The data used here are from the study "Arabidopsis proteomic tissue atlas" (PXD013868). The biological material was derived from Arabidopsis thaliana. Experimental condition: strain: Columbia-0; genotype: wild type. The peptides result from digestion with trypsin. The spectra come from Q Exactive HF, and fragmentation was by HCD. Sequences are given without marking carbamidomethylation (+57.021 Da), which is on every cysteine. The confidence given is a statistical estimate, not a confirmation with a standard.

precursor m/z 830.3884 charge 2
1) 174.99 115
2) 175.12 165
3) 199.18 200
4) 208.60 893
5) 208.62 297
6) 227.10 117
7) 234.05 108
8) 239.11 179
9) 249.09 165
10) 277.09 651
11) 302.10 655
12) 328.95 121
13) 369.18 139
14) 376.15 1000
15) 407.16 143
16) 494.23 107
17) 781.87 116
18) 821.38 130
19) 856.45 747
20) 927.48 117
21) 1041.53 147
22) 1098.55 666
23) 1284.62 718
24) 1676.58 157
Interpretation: M[Oxidation]EVGEGGGAPIEQVDR
Confidence: 0.90
Alternatives: none found
Chemical formula: C67H110N20O27S
Calculated monoisotopic mass: 1658.7570 Da
Precursor error: +3.2 ppm
Observed mass: 1658.762 Da
Fragment assignments:
175.12 → y1
856.45 → y7
927.48 → y8
1041.53 → y10
1098.55 → y11
1284.62 → y13
277.09 → b2
376.15 → b3
369.18 → b4-CH4SO
249.09 → a2
821.38 → precursor-H2O++